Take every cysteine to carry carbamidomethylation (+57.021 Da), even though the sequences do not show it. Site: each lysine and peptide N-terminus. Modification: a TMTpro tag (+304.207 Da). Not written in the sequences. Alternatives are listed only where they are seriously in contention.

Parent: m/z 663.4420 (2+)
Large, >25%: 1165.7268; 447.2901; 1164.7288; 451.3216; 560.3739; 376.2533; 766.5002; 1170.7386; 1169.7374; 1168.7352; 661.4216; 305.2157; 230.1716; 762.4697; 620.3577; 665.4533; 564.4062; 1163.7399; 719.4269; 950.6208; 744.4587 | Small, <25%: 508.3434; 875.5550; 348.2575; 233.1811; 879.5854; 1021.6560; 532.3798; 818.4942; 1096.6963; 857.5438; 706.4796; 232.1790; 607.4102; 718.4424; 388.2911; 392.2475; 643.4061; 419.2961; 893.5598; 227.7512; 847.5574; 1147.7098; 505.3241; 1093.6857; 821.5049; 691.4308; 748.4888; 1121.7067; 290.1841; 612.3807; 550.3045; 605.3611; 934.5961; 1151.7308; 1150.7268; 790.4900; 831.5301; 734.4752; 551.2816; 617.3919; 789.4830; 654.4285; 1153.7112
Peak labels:
451.32	y1 +K
564.41	y2 +L
665.45	y3 +T
766.50	y4 +T
879.59	y5 +I
950.62	y6 +A
376.25	b1 +A
447.29	b2 +A
560.37	b3 +I
661.42	b4 +T
762.47	b5 +T
875.56	b6 +L
748.49	y4-H2O
643.41	b4-H2O
744.46	b5-H2O
857.54	b6-H2O
348.26	a1
419.30	a2
532.38	a3
734.48	a5
847.56	a6
654.43	precursor-H2O++
305.22	intact tag
Candidate: AAITTLK
ID confidence: high
PTMs: only the fixed ones
Mass error: +9.0 ppm
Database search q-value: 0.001
Protein: WD repeat-containing protein 3 (WDR3, Q9UNX4)
Observed mass: 1324.869 Da
Order not fixed by the main ion series: none

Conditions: This one is from Homo sapiens. Recorded for this sample: material: cells. The digest was prepared with trypsin. The experiment used HCD for fragmentation.